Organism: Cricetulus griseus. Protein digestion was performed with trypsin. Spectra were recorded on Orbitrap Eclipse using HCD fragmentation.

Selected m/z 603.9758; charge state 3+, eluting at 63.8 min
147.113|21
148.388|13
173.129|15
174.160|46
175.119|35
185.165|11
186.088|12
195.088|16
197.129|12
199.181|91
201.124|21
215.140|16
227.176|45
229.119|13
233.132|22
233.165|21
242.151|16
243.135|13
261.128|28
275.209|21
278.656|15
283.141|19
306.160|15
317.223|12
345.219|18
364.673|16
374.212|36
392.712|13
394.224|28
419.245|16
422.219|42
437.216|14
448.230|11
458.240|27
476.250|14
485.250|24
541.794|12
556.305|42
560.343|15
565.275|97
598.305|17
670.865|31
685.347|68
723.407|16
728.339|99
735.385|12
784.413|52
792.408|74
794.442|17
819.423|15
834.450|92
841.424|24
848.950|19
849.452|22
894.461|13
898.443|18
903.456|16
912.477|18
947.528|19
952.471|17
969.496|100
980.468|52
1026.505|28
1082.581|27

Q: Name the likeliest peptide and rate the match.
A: HGELQYLGQVEHIMR [0.99]

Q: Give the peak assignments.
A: y_1 = 175.12, y_2 = 306.16, y_3 = 419.25, y_4 = 556.31, y_4^2 = 278.66, y_5 = 685.35, y_6 = 784.41, y_6^2 = 392.71, y_7 = 912.48, y_8 = 969.50, y_8^2 = 485.25, y_9 = 1082.58, y_9^2 = 541.79, b_2 = 195.09, b_4 = 437.22, b_5 = 565.28, b_5^2 = 283.14, b_6 = 728.34, b_6^2 = 364.67, b_7 = 841.42, b_8 = 898.44, b_9 = 1026.51, y_7-H2O = 894.46, y_7-NH3^2 = 448.23, y_8-NH3 = 952.47, y_8-H2O^2 = 476.25, y_12-NH3^2 = 735.39, p-NH3^3 = 598.31, internal-GQ = 186.09, internal-VE-CO = 201.12, internal-EL-CO = 215.14, internal-VE = 229.12, internal-LQ = 242.15, internal-EL = 243.14

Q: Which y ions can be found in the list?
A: y1, y2, y3, y4, y5, y6, y7, y8 and y9.

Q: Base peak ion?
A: m/z 969.496 is labelled y_8, which refers to the last 8 residues (GQVEHIMR), charge 1+.

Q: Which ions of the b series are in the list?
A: b2, b4, b5, b6, b7, b8 and b9.